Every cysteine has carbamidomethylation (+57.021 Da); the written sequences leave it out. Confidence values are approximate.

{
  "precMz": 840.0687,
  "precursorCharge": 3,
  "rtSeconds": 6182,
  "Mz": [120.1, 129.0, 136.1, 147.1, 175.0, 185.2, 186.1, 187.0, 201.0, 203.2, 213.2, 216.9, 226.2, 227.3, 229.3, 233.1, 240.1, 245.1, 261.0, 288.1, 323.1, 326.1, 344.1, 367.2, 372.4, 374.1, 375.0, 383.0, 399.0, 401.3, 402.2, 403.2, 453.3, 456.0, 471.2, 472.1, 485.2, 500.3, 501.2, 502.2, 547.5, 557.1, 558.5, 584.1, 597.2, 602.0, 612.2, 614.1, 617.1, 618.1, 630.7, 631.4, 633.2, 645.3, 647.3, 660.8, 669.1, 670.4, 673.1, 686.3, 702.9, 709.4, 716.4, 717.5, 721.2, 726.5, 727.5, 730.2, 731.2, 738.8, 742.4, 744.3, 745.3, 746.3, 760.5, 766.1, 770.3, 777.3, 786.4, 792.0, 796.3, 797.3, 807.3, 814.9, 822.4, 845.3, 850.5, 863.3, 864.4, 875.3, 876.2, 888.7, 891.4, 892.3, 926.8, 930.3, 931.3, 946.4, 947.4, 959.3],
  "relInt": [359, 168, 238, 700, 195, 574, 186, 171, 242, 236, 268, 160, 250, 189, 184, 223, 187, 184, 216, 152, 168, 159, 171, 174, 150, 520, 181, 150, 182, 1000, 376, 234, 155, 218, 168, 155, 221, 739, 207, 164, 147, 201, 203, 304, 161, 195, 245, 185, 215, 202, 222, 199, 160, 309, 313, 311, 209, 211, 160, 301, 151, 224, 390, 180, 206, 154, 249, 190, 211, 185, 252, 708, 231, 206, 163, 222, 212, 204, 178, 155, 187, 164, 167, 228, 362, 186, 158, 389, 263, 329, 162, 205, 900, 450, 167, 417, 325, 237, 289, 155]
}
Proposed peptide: SRGAICVFPQNEDNPFWVPER (99%)
Chemical formula: C112H164N32O33S | Error: -0.7 ppm | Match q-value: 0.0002 | Neutral mass: 2517.184 Da
Ion assignments: 401.3 -> y(3), 891.4 -> b(8), 500.3 -> y(4), 744.3 -> b(7), 892.3 -> b(8) isotope, 930.3 -> y(7), 402.2 -> y(3) isotope, 120.1 -> F immonium, 645.3 -> b(6), 686.3 -> y(5), 745.3 -> b(7) isotope, 485.2 -> b(5), 501.2 -> y(4) isotope, 175.0 -> y(1), 323.1 -> b(6)++

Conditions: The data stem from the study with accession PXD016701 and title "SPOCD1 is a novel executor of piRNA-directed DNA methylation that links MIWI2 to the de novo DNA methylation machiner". Derived from Mus musculus. Recorded for this sample: material: foetal testis; time: embryonic day 16.5; genotype: wild type; treatment: benzonase; extract: anti-HA immunoprecipitation. The enzyme used for digestion was trypsin. Setup: Orbitrap Fusion Lumos, HCD. MS2 resolution: low (0.5 m/z tolerance).